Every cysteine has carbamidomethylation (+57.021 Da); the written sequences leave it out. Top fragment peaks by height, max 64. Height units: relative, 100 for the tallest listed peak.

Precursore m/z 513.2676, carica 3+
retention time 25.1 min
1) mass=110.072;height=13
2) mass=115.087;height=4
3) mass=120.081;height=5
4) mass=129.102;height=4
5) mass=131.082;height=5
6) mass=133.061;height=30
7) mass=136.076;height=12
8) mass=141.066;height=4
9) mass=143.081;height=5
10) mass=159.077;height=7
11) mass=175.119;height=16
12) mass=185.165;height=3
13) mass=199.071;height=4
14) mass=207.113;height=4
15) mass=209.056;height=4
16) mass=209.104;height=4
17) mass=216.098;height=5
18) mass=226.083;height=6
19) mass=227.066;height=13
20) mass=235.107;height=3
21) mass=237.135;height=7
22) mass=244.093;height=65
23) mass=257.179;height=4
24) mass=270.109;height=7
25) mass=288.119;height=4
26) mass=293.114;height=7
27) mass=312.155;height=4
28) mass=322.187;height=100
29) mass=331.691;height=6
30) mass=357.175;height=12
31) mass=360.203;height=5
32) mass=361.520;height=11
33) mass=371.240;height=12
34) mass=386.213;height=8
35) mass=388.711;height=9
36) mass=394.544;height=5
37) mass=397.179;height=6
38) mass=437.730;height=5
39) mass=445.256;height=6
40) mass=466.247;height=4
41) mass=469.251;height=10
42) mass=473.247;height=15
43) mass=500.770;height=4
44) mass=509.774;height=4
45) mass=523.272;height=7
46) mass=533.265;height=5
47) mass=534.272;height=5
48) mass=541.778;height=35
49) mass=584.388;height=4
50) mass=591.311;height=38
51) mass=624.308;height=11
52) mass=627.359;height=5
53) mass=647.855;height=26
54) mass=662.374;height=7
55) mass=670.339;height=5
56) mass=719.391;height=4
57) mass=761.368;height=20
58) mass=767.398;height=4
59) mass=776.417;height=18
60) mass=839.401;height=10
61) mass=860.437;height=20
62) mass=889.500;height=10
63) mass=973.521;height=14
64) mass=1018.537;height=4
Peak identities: y1 +R 175.119; y2 +F 322.187; y4 +PD 534.272; y7++ +SPR 437.730; y8++ +A 473.247; y9++ +H 541.778; y10++ +V 591.311; y10+++ 394.544; y11++ +I 647.855; b2 +DQ 244.093; b3 +I 357.175; y9-NH3++ 533.265; b2-H2O 226.083; b2-NH3 227.066; a2 216.098; internal AS-CO 131.082; internal AS-H2O 141.066; internal AS 159.077; internal HA 209.104; internal VH 237.135; imm H 110.072; imm F 120.081
Likeliest peptide: DQIVHASPRPDFR
Reliability: 99%
Mass error: +0.8 ppm
Matched intensity: 54%
Species: Frankia alni
Order not shown by the fragments: D1-Q2, S7-R9, P10-D11

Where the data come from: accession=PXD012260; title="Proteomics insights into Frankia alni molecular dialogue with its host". Sample: Frankia alni ACN14a. Sample conditions: strain: ACN14a. Protease: trypsin. The mass spectrometer used for acquisition was Q Exactive.